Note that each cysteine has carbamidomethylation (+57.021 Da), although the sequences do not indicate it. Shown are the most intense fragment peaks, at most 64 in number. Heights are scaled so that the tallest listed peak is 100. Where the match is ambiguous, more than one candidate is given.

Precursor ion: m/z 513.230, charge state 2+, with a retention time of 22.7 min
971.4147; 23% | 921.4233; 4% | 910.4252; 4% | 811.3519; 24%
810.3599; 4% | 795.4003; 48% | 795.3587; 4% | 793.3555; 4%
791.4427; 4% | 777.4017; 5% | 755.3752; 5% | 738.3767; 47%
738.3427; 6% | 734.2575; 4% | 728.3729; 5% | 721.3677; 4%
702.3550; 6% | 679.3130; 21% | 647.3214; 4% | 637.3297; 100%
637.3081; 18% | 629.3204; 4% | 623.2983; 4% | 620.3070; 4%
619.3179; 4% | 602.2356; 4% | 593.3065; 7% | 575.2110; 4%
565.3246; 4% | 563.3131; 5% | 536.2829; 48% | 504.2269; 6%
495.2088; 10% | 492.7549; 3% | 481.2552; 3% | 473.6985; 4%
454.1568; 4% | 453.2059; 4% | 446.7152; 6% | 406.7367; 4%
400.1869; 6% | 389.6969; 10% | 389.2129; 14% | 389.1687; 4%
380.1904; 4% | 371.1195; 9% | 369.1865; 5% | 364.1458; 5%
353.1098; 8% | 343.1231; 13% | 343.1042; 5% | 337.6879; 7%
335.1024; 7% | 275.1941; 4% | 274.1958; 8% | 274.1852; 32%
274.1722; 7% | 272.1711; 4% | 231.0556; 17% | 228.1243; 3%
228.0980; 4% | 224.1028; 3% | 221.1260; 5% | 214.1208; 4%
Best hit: DDGTTFDVR
Confidence in the match: very high
Mods: none; Chemical formula: C42H64N12O18; Monoisotopic mass: 1024.4462 Da; Explained intensity: 49%; Backbone bonds with an ion: 7 of 8; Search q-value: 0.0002; Protein's organism: Caulobacter vibrioides
Identified fragments:
- 637.33: y5
- 795.40: y7
- 536.28: y4
- 738.38: y6
- 274.19: y2
- 389.21: y3
- 371.12: b4-H2O
- 504.23: precursor-H2O++
- 446.72: y8-H2O++
- 734.26: b7-H2O
- 620.31: y5-NH3
- 619.32: y5-H2O
- 910.43: y8

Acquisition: Sampled organism(s): Caulobacter vibrioides NA1000. Sample details: strain: NA1000; medium: PYE. Digestion of the proteins employed trypsin. Tandem mass spectra were obtained on timsTOF Pro.